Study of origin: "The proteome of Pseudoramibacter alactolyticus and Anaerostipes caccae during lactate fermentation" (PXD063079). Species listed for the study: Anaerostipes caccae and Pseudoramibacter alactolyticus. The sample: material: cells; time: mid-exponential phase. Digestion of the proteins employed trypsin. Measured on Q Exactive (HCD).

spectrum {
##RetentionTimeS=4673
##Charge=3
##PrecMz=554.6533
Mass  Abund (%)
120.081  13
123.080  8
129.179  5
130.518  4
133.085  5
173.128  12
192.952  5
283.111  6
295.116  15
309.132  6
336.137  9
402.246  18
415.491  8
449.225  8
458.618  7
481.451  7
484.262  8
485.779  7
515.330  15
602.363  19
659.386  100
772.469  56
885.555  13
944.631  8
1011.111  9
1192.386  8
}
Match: GASILGMFILGSLVQR - 90%
Mods: none
Chemical formula: C75H128N20O20S
Share of listed intensity explained: 66%
Bonds covered: 6 of 15
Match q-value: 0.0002
Source protein: PTS system, mannose/fructose/sorbose family, IID component (ANACAC_03620, B0MJ15)
Species: Anaerostipes caccae
What each peak is:
402.246: y3 +VQR
515.330: y4 +L
602.363: y5 +S
659.386: y6 +G
772.469: y7 +L
885.555: y8 +I
336.137: int GMF
449.225: int LGMF
120.081: imm. F